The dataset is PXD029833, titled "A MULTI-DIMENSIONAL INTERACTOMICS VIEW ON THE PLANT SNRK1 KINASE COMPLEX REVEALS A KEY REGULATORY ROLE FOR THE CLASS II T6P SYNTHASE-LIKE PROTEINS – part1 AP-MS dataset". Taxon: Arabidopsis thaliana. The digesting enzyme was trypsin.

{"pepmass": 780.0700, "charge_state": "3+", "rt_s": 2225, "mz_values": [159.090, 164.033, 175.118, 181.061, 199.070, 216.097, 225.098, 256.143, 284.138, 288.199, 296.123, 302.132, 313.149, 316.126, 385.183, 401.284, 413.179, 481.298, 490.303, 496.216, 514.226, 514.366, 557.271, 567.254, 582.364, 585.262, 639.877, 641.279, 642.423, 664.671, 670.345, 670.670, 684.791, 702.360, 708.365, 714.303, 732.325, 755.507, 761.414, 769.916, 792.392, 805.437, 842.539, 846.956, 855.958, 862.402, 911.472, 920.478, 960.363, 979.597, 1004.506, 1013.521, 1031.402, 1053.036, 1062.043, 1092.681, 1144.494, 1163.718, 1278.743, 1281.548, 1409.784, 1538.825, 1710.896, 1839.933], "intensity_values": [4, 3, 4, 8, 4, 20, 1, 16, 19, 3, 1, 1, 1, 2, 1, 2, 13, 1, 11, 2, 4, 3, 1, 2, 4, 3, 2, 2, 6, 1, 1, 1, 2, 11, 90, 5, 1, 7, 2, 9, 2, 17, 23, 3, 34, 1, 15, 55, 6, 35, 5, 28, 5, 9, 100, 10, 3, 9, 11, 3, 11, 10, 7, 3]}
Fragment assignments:
y1	175.118
y2	288.199
y3	401.284
y4	514.366
y5	642.423
y6	755.507
y7	842.539
y8	979.597
y8++	490.303
y9	1092.681
y10	1163.718
y10++	582.364
y11	1278.743
y11++	639.877
y12	1409.784
y13	1538.825
y13++	769.916
y14++	805.437
y15	1710.896
y15++	855.958
y16++	920.478
y17++	1013.521
y18++	1062.043
y18+++	708.365
b2	216.097
b3	313.149
y8-H2O++	481.298
y15-H2O++	846.956
y16-H2O++	911.472
y17-H2O++	1004.506
y18-H2O++	1053.036
b2-NH3	199.070
b3-NH3	296.123
internal HS	225.098
internal PW-CO	256.143
internal PW	284.138
internal ETA	302.132
internal WE	316.126
internal PWE	413.179
internal PWET	514.226
internal PWETA	585.262
internal PWETAE	714.303
immonium W	159.090
Proposed peptide: SQPWETAEMDAIHSLQLILR (99%)
Molecular formula: C103H164N28O32S; Theoretical neutral mass: 2337.1787 Da; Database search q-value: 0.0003; Measured neutral mass: 2337.188 Da; Order taken from the database: S1-Q2